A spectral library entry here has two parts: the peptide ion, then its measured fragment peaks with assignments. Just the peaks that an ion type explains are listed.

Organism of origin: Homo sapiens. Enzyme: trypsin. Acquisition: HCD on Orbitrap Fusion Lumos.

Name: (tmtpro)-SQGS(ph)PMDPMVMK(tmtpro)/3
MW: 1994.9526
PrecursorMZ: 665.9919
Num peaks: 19
201.105 31 internal PM-CO
229.100 41 internal PM
305.214 11 whole tag
328.168 16 internal PMV
344.127 19 internal PMD
392.246 12 b1
451.320 75 y1
455.264 17 y5²⁺
520.305 12 b2
577.326 7 b3
582.360 100 y2
646.347 53 b4-H3PO4
681.428 62 y3
812.468 18 y4
874.440 11 b6-H3PO4
909.520 29 y5
972.420 8 b6
989.466 58 b7-H3PO4
1087.442 52 b7
Conf.: 99%